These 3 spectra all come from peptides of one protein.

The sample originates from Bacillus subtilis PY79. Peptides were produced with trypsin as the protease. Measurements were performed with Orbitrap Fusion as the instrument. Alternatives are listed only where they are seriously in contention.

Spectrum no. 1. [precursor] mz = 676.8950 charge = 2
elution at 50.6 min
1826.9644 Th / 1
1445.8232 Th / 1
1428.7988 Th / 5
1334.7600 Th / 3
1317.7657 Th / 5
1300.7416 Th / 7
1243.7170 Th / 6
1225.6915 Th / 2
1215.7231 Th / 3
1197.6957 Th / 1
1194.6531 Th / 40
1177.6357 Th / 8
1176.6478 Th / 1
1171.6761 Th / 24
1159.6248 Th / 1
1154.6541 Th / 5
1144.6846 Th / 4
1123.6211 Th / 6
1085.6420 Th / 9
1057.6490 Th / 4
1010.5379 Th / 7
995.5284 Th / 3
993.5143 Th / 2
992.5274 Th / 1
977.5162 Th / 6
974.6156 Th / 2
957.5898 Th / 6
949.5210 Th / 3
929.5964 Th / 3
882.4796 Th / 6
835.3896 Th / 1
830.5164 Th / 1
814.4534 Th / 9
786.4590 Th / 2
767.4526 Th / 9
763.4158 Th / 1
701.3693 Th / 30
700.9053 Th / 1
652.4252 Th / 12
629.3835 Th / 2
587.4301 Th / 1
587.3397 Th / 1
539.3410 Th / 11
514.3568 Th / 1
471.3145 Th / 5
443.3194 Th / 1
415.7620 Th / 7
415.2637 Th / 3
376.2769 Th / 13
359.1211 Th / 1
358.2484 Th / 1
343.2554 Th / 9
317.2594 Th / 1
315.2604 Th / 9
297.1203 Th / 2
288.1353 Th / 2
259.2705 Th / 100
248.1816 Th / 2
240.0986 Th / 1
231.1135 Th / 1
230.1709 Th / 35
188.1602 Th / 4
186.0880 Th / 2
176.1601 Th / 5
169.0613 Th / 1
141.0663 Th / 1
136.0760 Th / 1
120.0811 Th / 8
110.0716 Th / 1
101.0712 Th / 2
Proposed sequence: [+229.1629]-LQDDIYK[+229.1629]
ID confidence: 0.99
Peak labels: 230.1709 = intact tag; 701.3693 = b4+; 376.2769 = y1+; 652.4252 = y3+; 539.3410 = y2+; 343.2554 = b1+; 767.4526 = y4+; 814.4534 = b5+; 315.2604 = a1+; 1010.5379 = y6+; 977.5162 = b6+; 882.4796 = y5+; 471.3145 = b2+; 949.5210 = a6+; 993.5143 = y6-NH3+; 101.0712 = imm. Q; 786.4590 = a5+; 359.1211 = internal-QDD; 992.5274 = y6-H2O+; 136.0760 = imm. Y; 443.3194 = a2+

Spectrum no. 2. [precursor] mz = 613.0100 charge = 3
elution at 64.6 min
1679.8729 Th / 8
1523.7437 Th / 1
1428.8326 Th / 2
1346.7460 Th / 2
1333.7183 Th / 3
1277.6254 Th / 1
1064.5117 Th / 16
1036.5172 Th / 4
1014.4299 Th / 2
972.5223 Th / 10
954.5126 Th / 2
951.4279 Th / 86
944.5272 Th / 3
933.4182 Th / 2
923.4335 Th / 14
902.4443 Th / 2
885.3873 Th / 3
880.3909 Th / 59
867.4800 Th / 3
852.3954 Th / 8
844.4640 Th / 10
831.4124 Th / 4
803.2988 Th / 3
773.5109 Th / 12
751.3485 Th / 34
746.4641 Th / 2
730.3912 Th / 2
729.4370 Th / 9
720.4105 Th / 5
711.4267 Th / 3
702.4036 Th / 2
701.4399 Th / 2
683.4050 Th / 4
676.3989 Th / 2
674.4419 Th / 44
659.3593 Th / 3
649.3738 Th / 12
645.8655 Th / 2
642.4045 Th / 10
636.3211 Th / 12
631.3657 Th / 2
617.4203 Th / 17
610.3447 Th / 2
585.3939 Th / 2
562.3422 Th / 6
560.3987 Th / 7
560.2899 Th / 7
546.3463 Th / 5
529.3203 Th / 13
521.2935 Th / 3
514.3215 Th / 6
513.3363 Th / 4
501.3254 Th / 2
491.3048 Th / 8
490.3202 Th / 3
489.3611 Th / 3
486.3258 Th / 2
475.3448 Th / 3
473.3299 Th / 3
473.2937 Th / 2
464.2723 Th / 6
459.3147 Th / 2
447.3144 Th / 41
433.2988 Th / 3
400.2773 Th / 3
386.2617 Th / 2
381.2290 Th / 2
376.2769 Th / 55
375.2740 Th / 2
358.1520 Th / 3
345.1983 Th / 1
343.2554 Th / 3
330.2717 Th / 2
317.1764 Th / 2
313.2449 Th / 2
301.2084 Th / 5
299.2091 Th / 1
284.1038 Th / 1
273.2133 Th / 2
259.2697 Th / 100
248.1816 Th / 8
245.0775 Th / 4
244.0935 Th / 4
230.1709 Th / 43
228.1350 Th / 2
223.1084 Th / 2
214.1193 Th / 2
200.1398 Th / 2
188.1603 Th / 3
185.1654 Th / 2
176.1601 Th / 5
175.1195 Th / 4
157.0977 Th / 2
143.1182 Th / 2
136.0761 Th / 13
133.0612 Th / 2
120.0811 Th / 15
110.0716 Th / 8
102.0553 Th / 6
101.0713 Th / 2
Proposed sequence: [+229.1629]-AYGDDEAIVGGIAK[+229.1629]
ID confidence: 0.99
Peak labels: 951.4279 = b7+; 880.3909 = b6+; 376.2769 = y1+; 674.4419 = y5+; 230.1709 = intact tag; 447.3144 = y2+; 751.3485 = b5+; 617.4203 = y4+; 1064.5117 = b8+; 923.4335 = a7+; 136.0761 = imm. Y; 636.3211 = b4+; 773.5109 = y6+; 852.3954 = a6+; 560.3987 = y3+; 464.2723 = b2+; 102.0553 = imm. E; 301.2084 = b1+; 1036.5172 = a8+; 245.0775 = internal-DE; 521.2935 = b3+; 214.1193 = internal-VGG; 273.2133 = a1+; 933.4182 = b7-H2O+; 228.1350 = internal-GGI; 157.0977 = internal-VG; 1277.6254 = b11+

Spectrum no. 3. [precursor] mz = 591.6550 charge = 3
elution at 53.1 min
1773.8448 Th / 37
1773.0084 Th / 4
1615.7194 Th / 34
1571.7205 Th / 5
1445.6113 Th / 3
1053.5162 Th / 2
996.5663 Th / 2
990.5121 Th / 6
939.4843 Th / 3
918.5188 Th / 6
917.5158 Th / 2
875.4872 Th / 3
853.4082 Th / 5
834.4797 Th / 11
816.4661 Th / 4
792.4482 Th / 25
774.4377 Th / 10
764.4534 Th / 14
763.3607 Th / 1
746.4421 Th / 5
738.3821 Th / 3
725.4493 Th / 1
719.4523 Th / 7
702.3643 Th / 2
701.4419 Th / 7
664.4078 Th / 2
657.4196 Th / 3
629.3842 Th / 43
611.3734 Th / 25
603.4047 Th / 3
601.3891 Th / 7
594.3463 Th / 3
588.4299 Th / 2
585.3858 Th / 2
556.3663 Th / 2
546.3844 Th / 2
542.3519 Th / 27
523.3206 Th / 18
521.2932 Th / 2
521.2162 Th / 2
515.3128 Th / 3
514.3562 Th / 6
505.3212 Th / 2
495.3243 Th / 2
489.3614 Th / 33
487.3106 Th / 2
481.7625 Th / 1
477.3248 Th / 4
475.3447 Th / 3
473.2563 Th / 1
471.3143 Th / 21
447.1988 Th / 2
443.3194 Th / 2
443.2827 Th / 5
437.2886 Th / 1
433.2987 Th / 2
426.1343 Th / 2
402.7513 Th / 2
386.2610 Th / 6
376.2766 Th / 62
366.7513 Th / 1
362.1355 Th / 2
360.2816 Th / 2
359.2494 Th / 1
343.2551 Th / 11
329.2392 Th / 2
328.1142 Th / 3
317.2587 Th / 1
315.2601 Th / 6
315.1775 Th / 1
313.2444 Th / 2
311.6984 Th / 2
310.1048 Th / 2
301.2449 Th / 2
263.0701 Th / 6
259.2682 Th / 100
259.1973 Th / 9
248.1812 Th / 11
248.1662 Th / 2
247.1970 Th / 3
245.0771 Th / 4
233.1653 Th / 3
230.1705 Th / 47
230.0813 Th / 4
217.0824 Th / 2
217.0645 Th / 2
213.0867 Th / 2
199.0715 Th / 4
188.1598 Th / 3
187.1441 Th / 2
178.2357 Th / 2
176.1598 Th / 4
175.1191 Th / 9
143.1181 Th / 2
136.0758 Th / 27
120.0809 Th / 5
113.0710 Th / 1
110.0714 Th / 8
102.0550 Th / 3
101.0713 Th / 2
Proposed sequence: [+229.1629]-LQASYM[+15.9949]DETLK[+229.1629]
ID confidence: 0.99
Peak labels: 376.2766 = y1+; 230.1705 = intact tag; 629.3842 = b4+; 489.3614 = y2+; 542.3519 = b3+; 136.0758 = imm. Y; 611.3734 = b4-H2O+; 792.4482 = b5+; 471.3143 = b2+; 764.4534 = a5+; 834.4797 = y5+; 343.2551 = b1+; 774.4377 = b5-H2O+; 601.3891 = a4+; 701.4419 = y4-H2O+; 719.4523 = y4+; 990.5121 = b7-CH4SO+; 514.3562 = a3+; 315.2601 = a1+; 263.0701 = internal-M[+15.9949]D; 245.0771 = internal-DE; 816.4661 = y5-H2O+; 102.0550 = imm. E; 939.4843 = b6+; 875.4872 = b6-CH4SO+; 217.0824 = internal-DE-CO; 443.3194 = a2+; 426.1343 = internal-YM[+15.9949]D; 917.5158 = y6-CH4SO+; 101.0713 = imm. Q; 359.2494 = y1-NH3+

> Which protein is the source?
Acetyl-coenzyme A carboxylase carboxyl transferase subunit alpha (accA, O34847).

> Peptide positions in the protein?
LQDDIYK (46-52), AYGDDEAIVGGIAK (90-103), LQASYMDETLK (277-287).

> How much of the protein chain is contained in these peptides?
That is 32 of 325 residues, so 10%.